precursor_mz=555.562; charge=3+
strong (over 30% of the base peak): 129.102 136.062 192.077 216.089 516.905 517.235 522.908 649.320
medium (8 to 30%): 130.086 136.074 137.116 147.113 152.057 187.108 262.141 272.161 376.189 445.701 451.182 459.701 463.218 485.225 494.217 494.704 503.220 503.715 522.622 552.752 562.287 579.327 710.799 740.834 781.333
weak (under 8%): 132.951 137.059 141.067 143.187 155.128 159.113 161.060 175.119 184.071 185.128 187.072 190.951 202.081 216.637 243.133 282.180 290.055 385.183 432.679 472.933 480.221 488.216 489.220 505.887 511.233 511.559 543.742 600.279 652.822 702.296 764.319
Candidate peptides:
  NS(ph)YRYDHSVSNDK (very high, 98%)
PTMs: phosphorylation on S2
Molecular formula: C66H98N21O28P
Calculated mass: 1663.6628 Da
Bond coverage: 6 of 12
Source protein: Cyclic AMP-dependent transcription factor ATF-6 alpha (ATF6, P18850)
Species: Homo sapiens
Precursor neutral mass: 1663.664 Da
Stretches of unproven order: N1-H7
Ions assigned: 129.102 is y1-H2O+; 130.086 is y1-NH3+; 136.074 is imm Y; 147.113 is y1+; 184.071 is b2-H3PO4+; 262.141 is y2+; 376.189 is y3+; 385.183 is y7-NH3++; 459.701 is b7-H3PO4++; 463.218 is y4+; 522.908 is precursor-H3PO4+++; 552.752 is b9-H3PO4++; 562.287 is y5+; 649.320 is y6+; 702.296 is b11++; 710.799 is b12-H3PO4++; 781.333 is b6-H3PO4+

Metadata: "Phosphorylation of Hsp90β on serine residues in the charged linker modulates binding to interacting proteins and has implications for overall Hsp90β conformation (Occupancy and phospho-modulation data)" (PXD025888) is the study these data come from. Organism of origin: Homo sapiens. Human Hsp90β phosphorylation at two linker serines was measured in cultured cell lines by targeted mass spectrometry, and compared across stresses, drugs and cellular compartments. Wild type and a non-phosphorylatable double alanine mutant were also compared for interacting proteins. The data come from Orbitrap Fusion.